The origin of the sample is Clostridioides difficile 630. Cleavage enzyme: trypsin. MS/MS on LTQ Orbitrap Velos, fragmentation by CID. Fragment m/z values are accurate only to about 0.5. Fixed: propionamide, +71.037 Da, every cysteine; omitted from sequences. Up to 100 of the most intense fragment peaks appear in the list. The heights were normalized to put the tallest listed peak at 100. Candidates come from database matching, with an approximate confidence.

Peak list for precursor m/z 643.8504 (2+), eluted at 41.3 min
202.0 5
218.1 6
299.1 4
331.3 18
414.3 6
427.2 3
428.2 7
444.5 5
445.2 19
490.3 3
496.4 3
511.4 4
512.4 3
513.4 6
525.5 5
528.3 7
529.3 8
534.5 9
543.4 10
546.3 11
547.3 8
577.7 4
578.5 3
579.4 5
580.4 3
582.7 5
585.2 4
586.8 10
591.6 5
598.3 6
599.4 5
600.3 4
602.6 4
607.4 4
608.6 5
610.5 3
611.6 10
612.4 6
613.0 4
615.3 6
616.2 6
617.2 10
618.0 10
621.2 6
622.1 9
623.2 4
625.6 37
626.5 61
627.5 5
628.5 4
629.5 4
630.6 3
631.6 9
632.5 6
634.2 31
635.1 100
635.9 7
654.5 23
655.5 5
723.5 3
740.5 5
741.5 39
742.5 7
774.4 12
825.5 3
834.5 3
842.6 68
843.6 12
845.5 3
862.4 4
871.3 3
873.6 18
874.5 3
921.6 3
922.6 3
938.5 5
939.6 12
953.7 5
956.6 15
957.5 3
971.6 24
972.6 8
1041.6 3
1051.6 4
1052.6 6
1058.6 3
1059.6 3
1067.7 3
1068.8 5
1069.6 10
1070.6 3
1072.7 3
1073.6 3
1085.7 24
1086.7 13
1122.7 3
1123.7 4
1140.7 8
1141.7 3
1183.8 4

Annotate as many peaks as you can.
y2: 218.1
y3: 331.3
y4: 444.5
y6: 654.5
y7: 741.5
y8: 842.6
y9: 971.6
y10: 1085.7
y10²⁺: 543.4
y11²⁺: 586.8
b2: 202.0
b4: 445.2
b5: 546.3
b9: 956.6
b10: 1069.6
b11: 1140.7
y7-H2O: 723.5
y9-H2O: 953.7
y10-H2O: 1067.7
y10-H2O²⁺: 534.5
b3-NH3: 299.1
b4-H2O: 427.2
b4-NH3: 428.2
b5-H2O: 528.3
b6-H2O: 615.3
b9-H2O: 938.5
b9-NH3: 939.6
b10-H2O: 1051.6
b10-NH3: 1052.6
b11-H2O: 1122.7
a10: 1041.6
parent-H2O²⁺: 635.1
y6+i: 655.5
y7+i: 742.5
y8+i: 843.6
b9+i: 957.5
y9+i: 972.6
b10+i: 1070.6
y10+i: 1086.7
b11+i: 1141.7

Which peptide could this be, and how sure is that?
NSNETSPLILAK (99%)

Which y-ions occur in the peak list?
y2, y3, y4, y6, y7, y8, y9, y10 and y11.

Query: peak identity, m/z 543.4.
m/z 543.4 is y10²⁺: the last 10 residues (NETSPLILAK), charge 2+.